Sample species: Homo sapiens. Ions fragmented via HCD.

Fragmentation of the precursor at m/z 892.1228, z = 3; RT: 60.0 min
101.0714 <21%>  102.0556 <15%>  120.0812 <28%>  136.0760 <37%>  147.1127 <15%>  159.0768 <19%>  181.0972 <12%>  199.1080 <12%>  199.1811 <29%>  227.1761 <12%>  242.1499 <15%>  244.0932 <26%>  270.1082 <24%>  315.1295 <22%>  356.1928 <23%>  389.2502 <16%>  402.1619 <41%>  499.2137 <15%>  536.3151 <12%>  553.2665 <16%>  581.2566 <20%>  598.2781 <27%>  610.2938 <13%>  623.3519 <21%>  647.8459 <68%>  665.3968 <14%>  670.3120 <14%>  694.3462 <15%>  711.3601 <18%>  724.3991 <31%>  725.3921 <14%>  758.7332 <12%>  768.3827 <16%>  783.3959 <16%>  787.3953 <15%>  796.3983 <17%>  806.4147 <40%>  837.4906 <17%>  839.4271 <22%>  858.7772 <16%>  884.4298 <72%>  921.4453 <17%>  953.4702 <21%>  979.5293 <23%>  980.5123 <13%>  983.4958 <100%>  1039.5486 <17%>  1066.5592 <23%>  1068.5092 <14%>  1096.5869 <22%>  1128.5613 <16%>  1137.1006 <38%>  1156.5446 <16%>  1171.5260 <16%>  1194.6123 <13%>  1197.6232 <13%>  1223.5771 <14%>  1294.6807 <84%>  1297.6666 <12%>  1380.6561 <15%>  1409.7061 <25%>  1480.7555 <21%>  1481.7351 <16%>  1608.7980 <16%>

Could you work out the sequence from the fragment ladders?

For the precursor at m/z 892.1228 in charge state 3+, the neutral mass is 2673.347 Da.

y series (read from the C-terminus; start 19.018, water plus a proton):
y ion 389.2502: +370.2324 = a gap of unknown composition
y ion 536.3151: +147.0649 = F
y ion 623.3519: +87.0368 = S
y ion 724.3991: +101.0472 = T
y ion 884.4298: +160.0307 = C(+57.02)
y ion 983.4958: +99.0660 = V
y ion 1096.5869: +113.0911 = L/I
y ion 1197.6232: +101.0363 = T
y ion 1294.6807: +97.0575 = P
y ion 1409.7061: +115.0254 = D
y ion 1480.7555: +71.0494 = A
y ion 1608.7980: +128.0425 = Q
What is left from the last y ion to MH+: 1065.56 = a gap of unknown composition

b ions in order from the N-terminus, measured from a proton (1.007):
b2 159.0768: +158.0695 = a mass that would fit A + S, or G + T
b4 402.1619: +243.0851 = a mass that would fit D + Q, or E + N, or G + W
b5 499.2137: +97.0518 = P
b6 598.2781: +99.0644 = V
b7 711.3601: +113.0820 = L/I
b8 839.4271: +128.0670 = Q
b9 953.4702: +114.0431 = N
b10 1066.5592: +113.0890 = L/I
b11 1194.6123: +128.0531 = Q

From these steps alone: [158.0695 Da][243.0851 Da]PVLQNLQADPTLVC[+57.0215]TSF[370.2324 Da]. L is written for L/I.

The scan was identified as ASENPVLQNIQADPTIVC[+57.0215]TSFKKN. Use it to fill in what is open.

The gap of 158.0695 is AS, calculated 158.069.
The gap of 243.0851 is EN, calculated 243.086.
The gap of 370.2324 is KKN, calculated 370.233.
Total: 2673.343 Da calculated, 2673.347 Da from the precursor.

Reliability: high
Fragment annotation: 101.0714: Imm-Q, 102.0556: Imm-E, 120.0812: Imm-F, 159.0768: b2, 181.0972: internal PT-H2O, 199.1080: internal PT, 242.1499: internal LQ, 244.0932: internal EN, 270.1082: b3-H2O, 315.1295: internal QAD, 356.1928: internal LQN, 389.2502: y3, 402.1619: b4, 499.2137: b5, 536.3151: y4, 581.2566: b6-NH3, 598.2781: b6, 623.3519: y5, 647.8459: y11++, 665.3968: internal PVLQNI, 694.3462: b7-NH3, 711.3601: b7, 724.3991: y6, 796.3983: y14-NH3++, 839.4271: b8, 884.4298: y7, 953.4702: b9, 983.4958: y8, 1066.5592: b10, 1096.5869: y9, 1137.1006: y20++, 1194.6123: b11, 1197.6232: y10, 1294.6807: y11, 1380.6561: b13, 1409.7061: y12, 1480.7555: y13, 1608.7980: y14